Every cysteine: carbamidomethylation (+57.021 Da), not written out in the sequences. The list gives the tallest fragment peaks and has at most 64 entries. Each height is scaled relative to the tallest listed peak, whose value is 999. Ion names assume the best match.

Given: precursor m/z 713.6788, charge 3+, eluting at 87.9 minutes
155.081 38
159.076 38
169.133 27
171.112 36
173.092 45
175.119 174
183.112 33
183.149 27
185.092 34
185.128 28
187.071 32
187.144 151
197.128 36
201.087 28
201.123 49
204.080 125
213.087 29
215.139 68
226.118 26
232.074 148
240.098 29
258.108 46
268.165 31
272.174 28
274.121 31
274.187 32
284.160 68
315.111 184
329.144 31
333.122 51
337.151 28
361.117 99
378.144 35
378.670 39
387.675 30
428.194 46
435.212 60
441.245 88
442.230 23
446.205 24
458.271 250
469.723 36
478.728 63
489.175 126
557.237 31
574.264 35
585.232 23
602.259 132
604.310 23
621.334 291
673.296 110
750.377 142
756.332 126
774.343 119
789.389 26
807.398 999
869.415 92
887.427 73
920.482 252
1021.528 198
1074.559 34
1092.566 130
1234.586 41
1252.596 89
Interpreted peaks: 155.081 = internal-AT-H2O, 159.076 = internal-GE-CO, 171.112 = internal-LG, 173.092 = internal-AT, 175.119 = y1, 185.092 = internal-PS, 185.128 = internal-IA, 187.071 = internal-GE, 187.144 = internal-TL-CO, 197.128 = internal-TL-H2O, 201.087 = internal-AE, 204.080 = a2, 215.139 = internal-TL, 232.074 = b2, 240.098 = internal-EQ-H2O, 258.108 = internal-EQ, 274.121 = internal-LC, 274.187 = y2, 284.160 = internal-PSV, 329.144 = internal-AEQ, 333.122 = a3, 361.117 = b3, 441.245 = y4-NH3, 442.230 = internal-AEQI, 446.205 = internal-ATLC, 458.271 = y4, 489.175 = b4, 574.264 = a5, 585.232 = b5-NH3, 602.259 = b5, 604.310 = y5-NH3, 621.334 = y5, 673.296 = b6, 750.377 = y6, 756.332 = b7-H2O, 774.343 = b7, 789.389 = y7-H2O, 807.398 = y7, 869.415 = b8-H2O, 887.427 = b8, 920.482 = y8, 1021.528 = y9, 1074.559 = y10-H2O, 1092.566 = y10, 1234.586 = y11-H2O, 1252.596 = y11
Top candidate: CAEQIATLCATLGEYPSVR [very high, 99%]
Mods: only the fixed ones
Formula: C90H147N25O31S2
Calculated monoisotopic mass: 2138.0136 Da
Explained intensity: 86%
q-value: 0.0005
Source protein: Sec1-like protein (O62547)
Location: 169-187
Neutral mass: 2138.015 Da
Residues the ladder does not order: C1-A2, P16-S17

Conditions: The study's record names Homo sapiens and Doryteuthis pealeii. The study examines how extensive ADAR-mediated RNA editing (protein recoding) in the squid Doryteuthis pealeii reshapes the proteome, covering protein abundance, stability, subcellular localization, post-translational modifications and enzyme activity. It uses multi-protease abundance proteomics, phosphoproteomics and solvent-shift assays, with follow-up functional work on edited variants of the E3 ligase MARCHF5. Protease used: trypsin. MS2 spectra: HCD, acquired on Orbitrap Exploris 480.